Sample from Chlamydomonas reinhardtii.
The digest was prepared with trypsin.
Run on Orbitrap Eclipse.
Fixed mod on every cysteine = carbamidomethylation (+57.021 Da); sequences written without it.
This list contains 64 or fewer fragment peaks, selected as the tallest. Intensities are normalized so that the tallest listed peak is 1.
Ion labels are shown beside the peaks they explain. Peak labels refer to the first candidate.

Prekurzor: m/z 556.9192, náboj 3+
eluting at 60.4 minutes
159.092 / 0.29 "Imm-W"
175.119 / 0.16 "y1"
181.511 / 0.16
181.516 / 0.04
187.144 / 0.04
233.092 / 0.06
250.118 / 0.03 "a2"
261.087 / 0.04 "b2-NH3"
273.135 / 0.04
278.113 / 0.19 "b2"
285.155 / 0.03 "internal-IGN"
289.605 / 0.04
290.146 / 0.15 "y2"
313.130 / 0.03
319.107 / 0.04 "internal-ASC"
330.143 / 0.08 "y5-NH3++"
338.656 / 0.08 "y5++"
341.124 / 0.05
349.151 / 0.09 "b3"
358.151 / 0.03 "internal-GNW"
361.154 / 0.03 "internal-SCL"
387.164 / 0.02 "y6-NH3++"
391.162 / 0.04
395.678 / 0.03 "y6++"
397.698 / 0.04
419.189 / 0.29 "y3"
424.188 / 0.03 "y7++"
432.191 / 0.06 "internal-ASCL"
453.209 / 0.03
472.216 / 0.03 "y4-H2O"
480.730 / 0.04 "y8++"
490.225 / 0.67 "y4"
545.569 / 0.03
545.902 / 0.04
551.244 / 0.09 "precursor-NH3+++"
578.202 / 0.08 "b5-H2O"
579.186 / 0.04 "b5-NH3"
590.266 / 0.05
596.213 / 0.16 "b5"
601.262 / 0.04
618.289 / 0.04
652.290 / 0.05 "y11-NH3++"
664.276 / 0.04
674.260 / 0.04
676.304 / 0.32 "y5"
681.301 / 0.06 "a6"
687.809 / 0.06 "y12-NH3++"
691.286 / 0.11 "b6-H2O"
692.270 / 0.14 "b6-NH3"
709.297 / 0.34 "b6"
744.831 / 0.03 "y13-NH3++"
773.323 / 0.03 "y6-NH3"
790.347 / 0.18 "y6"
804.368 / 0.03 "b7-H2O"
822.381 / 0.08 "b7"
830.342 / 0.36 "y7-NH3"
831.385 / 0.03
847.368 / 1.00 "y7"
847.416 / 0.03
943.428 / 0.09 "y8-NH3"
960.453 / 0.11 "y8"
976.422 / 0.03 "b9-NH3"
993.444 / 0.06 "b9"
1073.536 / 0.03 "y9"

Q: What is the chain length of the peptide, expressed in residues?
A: It has 14 residues.

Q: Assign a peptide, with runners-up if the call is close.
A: YNASCLIGNWAEDR
Estimated confidence: 99%

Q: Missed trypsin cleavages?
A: The peptide contains none.

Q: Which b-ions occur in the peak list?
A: b2, b3, b5, b6, b7 and b9.